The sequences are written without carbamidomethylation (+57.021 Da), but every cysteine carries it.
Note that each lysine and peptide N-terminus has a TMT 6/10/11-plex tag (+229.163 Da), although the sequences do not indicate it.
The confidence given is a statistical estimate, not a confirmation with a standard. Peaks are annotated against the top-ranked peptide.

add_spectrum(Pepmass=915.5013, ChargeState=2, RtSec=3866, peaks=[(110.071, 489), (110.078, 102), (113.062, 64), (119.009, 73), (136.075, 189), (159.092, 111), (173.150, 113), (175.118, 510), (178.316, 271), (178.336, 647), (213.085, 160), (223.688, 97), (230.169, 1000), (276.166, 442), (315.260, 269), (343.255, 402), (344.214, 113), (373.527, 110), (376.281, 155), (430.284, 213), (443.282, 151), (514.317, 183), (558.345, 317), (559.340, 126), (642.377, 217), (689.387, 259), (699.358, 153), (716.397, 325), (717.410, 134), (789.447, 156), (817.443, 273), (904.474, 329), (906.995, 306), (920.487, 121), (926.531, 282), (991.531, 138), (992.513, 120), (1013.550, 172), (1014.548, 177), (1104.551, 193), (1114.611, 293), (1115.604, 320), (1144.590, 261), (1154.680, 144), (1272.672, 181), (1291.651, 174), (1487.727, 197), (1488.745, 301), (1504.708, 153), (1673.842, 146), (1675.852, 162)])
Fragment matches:
- 175.118: y1 +R
- 276.166: y2 +T
- 716.397: y6
- 926.531: y8 +PI
- 1013.550: y9 +S
- 1272.672: y11 +MQ
- 1487.727: y13 +SQ
- 343.255: b1 +L
- 430.284: b2 +S
- 558.345: b3 +Q
- 689.387: b4 +M
- 817.443: b5 +Q
- 904.474: b6 +S
- 1114.611: b8 +PI
- 699.358: y6-NH3
- 315.260: a1
- 789.447: a5
- 906.995: precursor-NH3²⁺
- 230.169: whole tag
- 1014.548: y9+i
Plausible peptides: {"LSQMQSPIPLTETR": "near certain, 99%"}
Mods: only the fixed ones
Formula: C76[13C]4H137N20[15N]O25S
Calculated monoisotopic mass: 1828.9920 Da
Mass error: -2.1 ppm
Explained intensity: 52%
Backbone bonds with an ion: 9 of 13
Source protein: Cytoplasmic tRNA 2-thiolation protein 2 (CTU2, Q2VPK5)
Protein's organism: Homo sapiens
Residues whose order the peaks leave open: P7-I8, P9-E12

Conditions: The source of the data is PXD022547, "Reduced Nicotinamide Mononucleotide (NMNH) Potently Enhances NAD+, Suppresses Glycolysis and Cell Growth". Sample organism: Homo sapiens. Protease for the digest: trypsin. Instrument used: Orbitrap Fusion Lumos. Fragmentation used: HCD.